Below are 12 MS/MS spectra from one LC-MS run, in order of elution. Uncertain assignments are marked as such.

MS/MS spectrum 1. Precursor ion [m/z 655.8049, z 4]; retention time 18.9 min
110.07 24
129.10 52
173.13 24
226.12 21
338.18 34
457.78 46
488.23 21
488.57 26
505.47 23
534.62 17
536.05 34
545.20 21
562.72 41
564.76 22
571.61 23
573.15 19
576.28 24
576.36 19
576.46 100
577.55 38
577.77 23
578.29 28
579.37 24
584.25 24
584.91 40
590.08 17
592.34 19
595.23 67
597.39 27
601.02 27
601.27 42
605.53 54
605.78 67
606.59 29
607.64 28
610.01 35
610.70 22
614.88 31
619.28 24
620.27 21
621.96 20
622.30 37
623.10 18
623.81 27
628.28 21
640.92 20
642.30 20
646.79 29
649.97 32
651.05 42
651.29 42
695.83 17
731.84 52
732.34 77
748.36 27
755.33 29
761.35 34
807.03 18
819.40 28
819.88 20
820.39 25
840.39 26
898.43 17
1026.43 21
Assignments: 748.36: y6, 819.40: y7 +A, 619.28: y11^2, 731.84: y13^2 +PQ, 488.23: y13^3, 621.96: y17^3, 338.18: b3 +SLH, 755.33: b7, 622.30: b6-H2O, 173.13: a2, 651.05: p-NH3^4, 110.07: imm H, 488.57: y13^3 iso1, 732.34: y13^2 iso1
Peptide candidates:
#1 SLHTNSN[+0.9840]GKSEPQTTSEASDKENR via the M+2 peak [75%]

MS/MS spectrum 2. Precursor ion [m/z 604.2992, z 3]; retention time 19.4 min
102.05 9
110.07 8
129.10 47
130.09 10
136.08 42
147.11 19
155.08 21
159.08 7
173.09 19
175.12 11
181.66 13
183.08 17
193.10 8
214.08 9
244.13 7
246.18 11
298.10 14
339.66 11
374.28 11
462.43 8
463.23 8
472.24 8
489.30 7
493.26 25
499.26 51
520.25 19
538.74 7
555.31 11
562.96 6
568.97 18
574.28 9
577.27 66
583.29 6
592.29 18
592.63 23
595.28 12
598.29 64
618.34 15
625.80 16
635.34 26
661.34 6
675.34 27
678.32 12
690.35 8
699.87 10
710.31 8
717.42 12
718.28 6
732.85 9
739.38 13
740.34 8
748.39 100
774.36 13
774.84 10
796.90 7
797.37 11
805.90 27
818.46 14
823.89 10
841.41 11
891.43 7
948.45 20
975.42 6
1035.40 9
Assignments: 147.11: y1 +K, 246.18: y2 +V, 374.28: y3 +K, 489.30: y4 +D, 618.34: y5 +E, 717.42: y6 +V, 818.46: y7 +T, 635.34: y10^2 +H[+57.0215]EK, 699.87: y11^2 +E, 748.39: y12^2 +P, 499.26: y12^3, 805.90: y13^2 +D, 841.41: y14^2 +A, 129.10: y1-H2O, 130.09: y1-NH3, 739.38: y12-H2O^2, 796.90: y13-H2O^2, 183.08: b2-H2O, 298.10: b3-H2O, 718.28: b6-H2O, 975.42: b8-H2O, 538.74: b9-H2O^2, 710.31: b12-H2O^2, 774.36: b13-H2O^2, 774.84: b13-NH3^2, 823.89: b14-H2O^2, 102.05: a1, 173.09: a2, 598.29: p-H2O^3, 244.13: int. DK, 472.24: int. VEDK, 110.07: imm H
Peptide candidates:
#1 EADPEH[+57.0215]EKTVEDKVK [60%]
#2 EADPEHE[+57.0215]KTVEDKVK [10%]
Too few site-determining ions to place the modification firmly.

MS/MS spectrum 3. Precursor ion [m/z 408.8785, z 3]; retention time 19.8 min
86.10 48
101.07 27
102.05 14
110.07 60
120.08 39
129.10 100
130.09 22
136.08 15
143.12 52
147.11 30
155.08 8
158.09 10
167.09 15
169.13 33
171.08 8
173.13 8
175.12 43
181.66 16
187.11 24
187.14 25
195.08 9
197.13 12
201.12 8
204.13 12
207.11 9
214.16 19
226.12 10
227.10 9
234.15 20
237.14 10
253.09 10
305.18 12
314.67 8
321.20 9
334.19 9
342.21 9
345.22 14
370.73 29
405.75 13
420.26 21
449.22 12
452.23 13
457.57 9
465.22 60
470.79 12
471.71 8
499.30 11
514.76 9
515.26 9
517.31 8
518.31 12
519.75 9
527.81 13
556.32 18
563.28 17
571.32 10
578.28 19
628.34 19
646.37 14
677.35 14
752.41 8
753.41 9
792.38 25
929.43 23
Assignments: 147.11: y1 +K, 234.15: y2 +S, 305.18: y3 +A, 578.28: y5 +TD[+57.0215], 677.35: y6 +V, 792.38: y7 +D, 929.43: y8 +H, 465.22: y8^2, 514.76: y9^2 +V, 563.28: y10^2 +P, 197.13: b2 +VP, 129.10: y1-H2O, 130.09: y1-NH3, 169.13: a2, 334.19: int. PVH, 449.22: int. PVHD, 110.07: imm H, 515.26: y9^2 iso1
Peptide candidates:
#1 VPVHDVTD[+57.0215]ASK [75%]

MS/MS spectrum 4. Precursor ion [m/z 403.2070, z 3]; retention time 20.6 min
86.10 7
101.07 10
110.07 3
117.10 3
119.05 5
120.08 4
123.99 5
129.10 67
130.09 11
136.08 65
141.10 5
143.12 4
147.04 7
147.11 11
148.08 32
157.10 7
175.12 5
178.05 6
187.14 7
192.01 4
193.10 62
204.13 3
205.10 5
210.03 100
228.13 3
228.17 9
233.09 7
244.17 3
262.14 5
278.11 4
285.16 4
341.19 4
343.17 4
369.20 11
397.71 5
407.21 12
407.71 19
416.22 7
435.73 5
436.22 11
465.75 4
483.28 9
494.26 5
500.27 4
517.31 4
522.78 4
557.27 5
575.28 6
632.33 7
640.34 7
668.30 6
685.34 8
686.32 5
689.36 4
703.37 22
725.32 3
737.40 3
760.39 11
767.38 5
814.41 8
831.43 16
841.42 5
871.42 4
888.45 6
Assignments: no assignments
Peptide candidates: unknown

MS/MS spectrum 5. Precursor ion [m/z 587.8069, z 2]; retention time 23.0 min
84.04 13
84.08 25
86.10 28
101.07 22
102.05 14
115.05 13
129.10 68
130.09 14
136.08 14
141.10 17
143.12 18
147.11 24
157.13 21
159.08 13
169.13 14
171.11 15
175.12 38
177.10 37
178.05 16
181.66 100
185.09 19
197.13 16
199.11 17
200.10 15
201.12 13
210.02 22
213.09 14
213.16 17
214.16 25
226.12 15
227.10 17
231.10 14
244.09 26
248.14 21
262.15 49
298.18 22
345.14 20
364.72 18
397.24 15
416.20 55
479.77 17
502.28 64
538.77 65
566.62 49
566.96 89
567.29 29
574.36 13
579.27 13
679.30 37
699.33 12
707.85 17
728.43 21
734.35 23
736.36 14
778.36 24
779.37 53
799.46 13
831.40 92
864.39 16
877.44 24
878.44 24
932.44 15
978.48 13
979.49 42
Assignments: 175.12: y1 +R, 262.15: y2 +S, 679.30: y6, 778.36: y7 +V, 877.44: y8 +V, 978.48: y9 +T, 197.13: b2 +VP, 298.18: b3 +T, 397.24: b4 +V, 169.13: a2, 878.44: y8 iso1
Peptide candidates:
#1 VPTVVNSTN[+0.9840]SR [65%]
#2 VPTVVN[+0.9840]STNSR [10%]
Too few site-determining ions to place the modification firmly.

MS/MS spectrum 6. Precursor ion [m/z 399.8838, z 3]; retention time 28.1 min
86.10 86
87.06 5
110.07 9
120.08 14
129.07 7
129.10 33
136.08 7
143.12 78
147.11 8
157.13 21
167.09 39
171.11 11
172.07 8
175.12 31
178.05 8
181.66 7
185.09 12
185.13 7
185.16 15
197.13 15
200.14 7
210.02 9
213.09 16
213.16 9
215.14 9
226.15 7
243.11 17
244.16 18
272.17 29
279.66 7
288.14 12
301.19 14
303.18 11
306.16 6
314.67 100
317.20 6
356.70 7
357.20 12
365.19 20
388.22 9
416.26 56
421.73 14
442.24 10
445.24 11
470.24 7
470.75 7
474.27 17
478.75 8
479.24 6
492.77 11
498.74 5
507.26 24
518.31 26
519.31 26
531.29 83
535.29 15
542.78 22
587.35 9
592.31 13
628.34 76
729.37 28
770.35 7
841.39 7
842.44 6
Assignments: 147.11: y1 +K, 244.16: y2 +P, 301.19: y3 +G, 388.22: y4 +S, 535.29: y5 +F, 729.37: y6 +H[+57.0215], 365.19: y6^2, 421.73: y7^2 +L, 478.75: y8^2 +N, 507.26: y9^2 +G, 542.78: y10^2 +A, 185.13: b2 +LA, 129.10: y1-H2O, 226.15: y2-H2O, 470.24: y8-NH3^2, 498.74: y9-NH3^2, 157.13: a2, 243.11: int. AGN, 479.24: int. GNLH[+57.0215], 86.10: imm L/I, 87.06: imm N, 110.07: imm H, 120.08: imm F
Peptide candidates:
#1 LAGNLH[+57.0215]FSGPK [70%]

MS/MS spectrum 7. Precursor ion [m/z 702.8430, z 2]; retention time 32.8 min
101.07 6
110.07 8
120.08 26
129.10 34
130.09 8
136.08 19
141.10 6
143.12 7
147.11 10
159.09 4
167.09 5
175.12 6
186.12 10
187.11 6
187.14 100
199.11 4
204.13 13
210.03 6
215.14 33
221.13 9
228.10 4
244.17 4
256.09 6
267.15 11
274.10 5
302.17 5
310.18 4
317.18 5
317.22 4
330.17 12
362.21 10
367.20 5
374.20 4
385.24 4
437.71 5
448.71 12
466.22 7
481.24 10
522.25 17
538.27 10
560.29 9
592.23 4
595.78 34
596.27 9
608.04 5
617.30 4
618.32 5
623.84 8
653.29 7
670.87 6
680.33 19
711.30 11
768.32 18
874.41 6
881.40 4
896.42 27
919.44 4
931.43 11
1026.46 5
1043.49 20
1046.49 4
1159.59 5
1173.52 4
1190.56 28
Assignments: 147.11: y1 +K, 310.18: y2 +Y, 481.24: y4 +GN, 596.27: y5 +D, 768.32: y6 +D[+57.0215], 896.42: y7 +K, 448.71: y7^2, 1043.49: y8 +F, 522.25: y8^2, 1190.56: y9 +F, 595.78: y9^2, 215.14: b2 +TI, 362.21: b3 +F, 129.10: y1-H2O, 130.09: y1-NH3, 1026.46: y8-NH3, 1173.52: y9-NH3, 187.14: a2, 120.08: imm F, 136.08: imm Y
Peptide candidates:
#1 TIFFKD[+57.0215]DGNYK [25%]
#2 TIFFKDDGNYK[+57.0215] [20%]
#3 TIFFKDD[+57.0215]GNYK [20%]
#4 TIFFK[+57.0215]DDGNYK [5%]
Too few site-determining ions to place the modification firmly.

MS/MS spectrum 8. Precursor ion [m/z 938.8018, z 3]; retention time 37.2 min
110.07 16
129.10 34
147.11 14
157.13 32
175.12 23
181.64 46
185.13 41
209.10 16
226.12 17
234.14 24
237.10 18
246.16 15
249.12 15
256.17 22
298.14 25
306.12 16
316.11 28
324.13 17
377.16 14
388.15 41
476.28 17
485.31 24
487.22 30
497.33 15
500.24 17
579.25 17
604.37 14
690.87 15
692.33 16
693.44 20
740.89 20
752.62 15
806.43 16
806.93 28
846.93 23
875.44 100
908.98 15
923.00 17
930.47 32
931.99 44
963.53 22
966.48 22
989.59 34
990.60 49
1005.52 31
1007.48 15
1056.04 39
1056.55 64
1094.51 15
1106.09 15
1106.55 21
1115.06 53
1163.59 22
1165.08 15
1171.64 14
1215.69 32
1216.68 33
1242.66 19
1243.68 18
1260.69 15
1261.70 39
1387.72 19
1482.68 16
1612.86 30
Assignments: 175.12: y1 +R, 497.33: y4 +PKP, 693.44: y6 +PV, 989.59: y9 +PQA, 1215.69: y11 +PE, 1387.72: y13 +GN[+0.9840], 1612.86: y15 +PQ, 806.93: y15^2, 908.98: y17^2 +GF, 388.15: b4, 487.22: b5 +V, 990.60: y9 iso1
Peptide candidates:
#1 DSQGVVPAENGFPQGN[+0.9840]PEPQAPVPKPR via the M+1 peak [65%]
#2 DSQGVVPAEN[+0.9840]GFPQGNPEPQAPVPKPR via the M+1 peak [5%]

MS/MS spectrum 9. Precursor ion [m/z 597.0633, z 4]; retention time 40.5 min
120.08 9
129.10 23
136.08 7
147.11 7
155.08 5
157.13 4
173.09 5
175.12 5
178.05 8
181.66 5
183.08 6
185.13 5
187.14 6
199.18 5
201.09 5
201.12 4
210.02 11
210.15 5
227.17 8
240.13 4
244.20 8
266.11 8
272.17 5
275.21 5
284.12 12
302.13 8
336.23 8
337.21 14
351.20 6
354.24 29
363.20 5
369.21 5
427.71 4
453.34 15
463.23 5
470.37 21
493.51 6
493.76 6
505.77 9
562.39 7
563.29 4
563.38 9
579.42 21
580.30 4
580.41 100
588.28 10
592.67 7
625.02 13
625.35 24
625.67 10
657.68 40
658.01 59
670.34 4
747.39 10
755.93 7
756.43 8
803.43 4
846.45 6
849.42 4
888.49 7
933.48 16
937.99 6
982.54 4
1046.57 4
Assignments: 147.11: y1 +K, 275.21: y2 +K, 747.39: y6, 846.45: y7 +V, 933.48: y8 +S, 1046.57: y9 +L, 755.93: y14^2, 657.68: y18^3, 201.09: b2 +EA, 302.13: b3 +T, 670.34: b13^2, 129.10: y1-H2O, 888.49: y17-H3PO4^2, 183.08: b2-H2O, 284.12: b3-H2O, 173.09: a2, 658.01: y18^3 iso1, 756.43: y14^2 iso1
Peptide candidates:
#1 EATLPPVS[+79.9663]PPKAALSVDEVEKK [90%]
Modified residues: phosphorylation on S8; Chemical formula: C103H174N25O37P; Matched intensity: 33%; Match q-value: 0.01

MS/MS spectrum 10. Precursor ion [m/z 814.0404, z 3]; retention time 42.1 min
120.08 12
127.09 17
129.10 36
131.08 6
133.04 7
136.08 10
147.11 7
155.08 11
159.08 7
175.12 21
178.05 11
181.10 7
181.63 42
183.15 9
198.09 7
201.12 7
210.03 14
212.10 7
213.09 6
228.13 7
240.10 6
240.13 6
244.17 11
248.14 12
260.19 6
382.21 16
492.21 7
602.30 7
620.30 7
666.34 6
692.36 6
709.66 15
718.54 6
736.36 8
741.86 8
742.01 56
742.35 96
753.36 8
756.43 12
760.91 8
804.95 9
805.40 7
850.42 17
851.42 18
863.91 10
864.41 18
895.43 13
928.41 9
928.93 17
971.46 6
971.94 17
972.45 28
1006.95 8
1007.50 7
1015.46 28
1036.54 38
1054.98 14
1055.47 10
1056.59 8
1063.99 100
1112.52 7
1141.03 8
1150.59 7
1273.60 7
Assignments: 175.12: y1 +R, 181.10: y3^2 +GE, 382.21: y6^2 +FRV, 620.30: y10^2, 863.91: y14^2, 971.94: y16^2 +SE, 1015.46: y17^2 +S, 1063.99: y18^2 +P, 1112.52: y19^2 +P, 742.01: y19^3, 1141.03: y20^2 +G, 159.08: b2 +AS, 1006.95: y17-NH3^2, 1054.98: y18-H2O^2, 1055.47: y18-NH3^2, 198.09: b3-H2O, 131.08: a2, 120.08: imm F, 742.35: y19^3 iso1, 864.41: y14^2 iso1, 972.45: y16^2 iso1
Peptide candidates:
#1 ASGPPSSETQEEFVDDFRVGER via the M+1 peak [90%]
Modified residues: none; Chemical formula: C103H155N29O40; Matched intensity: 50%; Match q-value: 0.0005

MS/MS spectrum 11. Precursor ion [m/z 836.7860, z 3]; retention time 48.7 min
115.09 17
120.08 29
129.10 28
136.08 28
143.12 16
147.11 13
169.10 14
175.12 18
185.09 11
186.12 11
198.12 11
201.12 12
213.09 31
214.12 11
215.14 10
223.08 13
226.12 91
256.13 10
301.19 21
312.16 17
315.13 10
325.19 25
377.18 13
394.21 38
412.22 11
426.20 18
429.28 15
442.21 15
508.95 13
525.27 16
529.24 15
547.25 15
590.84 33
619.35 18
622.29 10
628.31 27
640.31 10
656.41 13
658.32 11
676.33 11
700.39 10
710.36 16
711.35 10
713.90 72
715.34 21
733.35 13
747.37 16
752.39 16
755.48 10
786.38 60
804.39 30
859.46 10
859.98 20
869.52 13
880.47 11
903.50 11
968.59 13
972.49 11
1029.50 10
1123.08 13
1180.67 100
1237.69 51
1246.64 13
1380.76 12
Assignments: 147.11: y1 +K, 301.19: y3 +GP, 429.28: y4 +K, 656.41: y6 +NL, 755.48: y7 +V, 869.52: y8 +N, 968.59: y9 +V, 1180.67: y11 +PD, 590.84: y11^2, 226.12: b2 +[+57.0215]-AP, 547.25: b5 +SFS, 733.35: b7 +VS, 804.39: b8 +A, 1029.50: b10 +PQ, 129.10: y1-H2O, 442.21: b4-H2O, 529.24: b5-H2O, 628.31: b6-H2O, 715.34: b7-H2O, 786.38: b8-H2O, 198.12: a2, 169.10: int. AP, 185.09: int. PS, 186.12: int. KG, 201.12: int. SI, 213.09: int. PD, 214.12: int. VN, 256.13: int. SAP, 312.16: int. PDV, 325.19: int. PQV, 412.22: int. PQVS, 426.20: int. PDVN, 525.27: int. PDVNV, 120.08: imm F
Peptide candidates:
#1 [+57.0215]-APSFSVSAPQVSIPDVNVNLKGPK [70%]

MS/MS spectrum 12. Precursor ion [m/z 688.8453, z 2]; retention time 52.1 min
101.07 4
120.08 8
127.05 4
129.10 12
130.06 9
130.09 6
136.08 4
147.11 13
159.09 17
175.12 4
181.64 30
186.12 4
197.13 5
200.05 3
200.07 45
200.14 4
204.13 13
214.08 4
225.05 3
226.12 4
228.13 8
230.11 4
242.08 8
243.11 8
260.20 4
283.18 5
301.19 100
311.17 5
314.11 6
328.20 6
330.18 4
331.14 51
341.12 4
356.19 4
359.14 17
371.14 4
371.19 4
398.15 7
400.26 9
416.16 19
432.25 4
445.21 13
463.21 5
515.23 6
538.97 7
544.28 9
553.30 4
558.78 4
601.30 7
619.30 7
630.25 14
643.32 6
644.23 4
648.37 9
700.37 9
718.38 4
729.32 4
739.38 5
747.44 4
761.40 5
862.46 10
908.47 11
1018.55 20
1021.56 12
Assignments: 147.11: y1 +K, 204.13: y2 +G, 301.19: y3 +P, 400.26: y4 +V, 648.37: y6 +FT, 747.44: y7 +V, 862.46: y8 +D, 1018.55: y10 +GV, 359.14: b2 +[+57.0215]-DW, 416.16: b3 +G, 515.23: b4 +V, 630.25: b5 +D, 729.32: b6 +V, 129.10: y1-H2O, 130.09: y1-NH3, 186.12: y2-H2O, 283.18: y3-H2O, 341.12: b2-H2O, 398.15: b3-H2O, 331.14: a2, 197.13: int. VP, 371.19: int. GVDV, 120.08: imm F, 159.09: imm W
Peptide candidates:
#1 [+57.0215]-DWGVDVFTVPGK [50%]
#2 D[+57.0215]WGVDVFTVPGK [25%]
Too few site-determining ions to place the modification firmly.

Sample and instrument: The specimen is from Mus musculus. Conditions of this sample: material: keratinocytes; genotype: Cre-inducible TurboID-MAP3K1 transgenic. The protein sample was treated with trypsin for digestion. Note that the data were acquired on Orbitrap Eclipse with HCD fragmentation.